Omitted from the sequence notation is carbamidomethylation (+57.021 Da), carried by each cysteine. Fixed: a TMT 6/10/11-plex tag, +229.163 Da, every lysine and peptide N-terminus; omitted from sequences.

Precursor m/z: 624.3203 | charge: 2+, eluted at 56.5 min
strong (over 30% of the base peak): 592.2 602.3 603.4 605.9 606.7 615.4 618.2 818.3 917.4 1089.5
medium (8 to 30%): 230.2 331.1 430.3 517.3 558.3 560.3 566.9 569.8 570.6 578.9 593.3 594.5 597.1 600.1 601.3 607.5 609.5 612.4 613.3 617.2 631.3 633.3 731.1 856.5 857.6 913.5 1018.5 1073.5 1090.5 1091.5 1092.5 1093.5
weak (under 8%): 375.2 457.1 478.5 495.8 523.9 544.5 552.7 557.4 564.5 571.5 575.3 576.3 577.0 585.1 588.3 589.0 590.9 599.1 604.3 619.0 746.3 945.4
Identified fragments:
y5	617.2
y7	818.3
y8	917.4
b1	331.1
b2	430.3
b3	517.3
b4	631.3
b6	856.5
b7	913.5
b8	1073.5
y3-NH3	375.2
p-H2O 2+	615.4
b6 13C	857.6
Interpretation: TVSNPQGCR
Confidence: almost certain, 99%
PTMs: only the fixed ones; Theoretical neutral mass: 1246.6291 Da; Taxon: Rattus norvegicus; Termini: one end was not made by the enzyme; Stretches of unproven order: P5-Q6

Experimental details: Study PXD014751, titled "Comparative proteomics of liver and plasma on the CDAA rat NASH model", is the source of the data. Sample species: Rattus norvegicus. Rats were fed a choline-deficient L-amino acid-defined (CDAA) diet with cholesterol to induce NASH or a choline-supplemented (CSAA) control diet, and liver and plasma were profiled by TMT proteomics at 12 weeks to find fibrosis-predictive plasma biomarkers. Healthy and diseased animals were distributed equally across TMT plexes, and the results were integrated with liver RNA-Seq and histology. Recorded for this sample: strain: Han Wistar (RjHan:WI); time: 12 weeks on diet; diet: CDAA and CSAA animals mixed in one TMT plex. Peptides were generated by digestion with trypsin. The spectra come from Orbitrap Fusion Lumos, and fragmentation was by CID. Fragments were measured at unit resolution, so match them within 0.5 m/z.